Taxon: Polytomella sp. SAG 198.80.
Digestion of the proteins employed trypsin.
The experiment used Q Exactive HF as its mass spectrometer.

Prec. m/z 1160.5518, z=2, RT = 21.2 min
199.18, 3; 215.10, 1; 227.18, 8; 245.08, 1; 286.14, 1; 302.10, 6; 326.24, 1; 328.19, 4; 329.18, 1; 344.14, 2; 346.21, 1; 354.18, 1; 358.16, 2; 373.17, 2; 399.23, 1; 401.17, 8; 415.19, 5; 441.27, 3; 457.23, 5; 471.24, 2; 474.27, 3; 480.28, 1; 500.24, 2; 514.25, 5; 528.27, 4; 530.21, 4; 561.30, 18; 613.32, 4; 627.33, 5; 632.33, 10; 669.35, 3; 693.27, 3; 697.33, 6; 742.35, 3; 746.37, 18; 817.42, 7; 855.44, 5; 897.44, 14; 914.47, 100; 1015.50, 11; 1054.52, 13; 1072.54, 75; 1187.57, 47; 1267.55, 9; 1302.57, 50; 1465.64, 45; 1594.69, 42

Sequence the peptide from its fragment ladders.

Precursor neutral mass is 2319.089 Da (m/z 1160.5518, charge state 2+).

The y ladder begins at 19.018 (water plus a proton) and is read from the C-terminus:
y 346.21: +327.19 = a gap, left open
y 474.27: +128.06 = Q
y 561.30: +87.03 = S
y 632.33: +71.03 = A
y 746.37: +114.04 = N
y 817.42: +71.05 = A
y 914.47: +97.05 = P
y 1015.50: +101.03 = T
y 1072.54: +57.04 = G
y 1187.57: +115.03 = D
y 1465.64: +278.07 = a gap, perhaps M + M(+15.99)
y 1594.69: +129.05 = E
Taking the last y ion from MH+ leaves 725.41 = a gap, left open

The b series is read from the N-terminus and starts from a proton (1.007):
b2 227.18: +226.17 = possibly L/I + L/I
b3 326.24: +99.06 = V
b4 441.27: +115.03 = D
b 627.33: +186.06 = a gap, perhaps W, or A + D, or E + G
b 855.44: +228.11 = a gap, perhaps D + L/I, or E + V, or M + P

Joining the ladders at b 627.33 and y 1594.69: 99.08 = V

From these steps alone: [226.17]VD[186.06]VE[278.07]DGTPANASQ[327.19].

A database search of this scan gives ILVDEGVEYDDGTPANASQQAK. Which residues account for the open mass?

226.17 = IL (calculated 226.168)
186.06 = EG (calculated 186.064)
278.07 = YD (calculated 278.090)
327.19 = QAK (calculated 327.191)
Its calculated mass is 2319.087 Da, and the precursor gives 2319.089.

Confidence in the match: 99%
Explained peaks: 346.21 y3; 474.27 y4; 561.30 y5; 632.33 y6; 746.37 y7; 817.42 y8; 914.47 y9; 1015.50 y10; 1072.54 y11; 1187.57 y12; 1302.57 y13; 1465.64 y14; 1594.69 y15; 227.18 b2; 326.24 b3; 441.27 b4; 627.33 b6; 855.44 b8; 329.18 y3-NH3; 457.23 y4-NH3; 897.44 y9-NH3; 1054.52 y11-H2O; 199.18 a2; 215.10 internal VD; 245.08 internal DE; 286.14 internal EGV; 302.10 internal DEG; 344.14 internal VDE; 354.18 internal PANA; 401.17 internal VDEG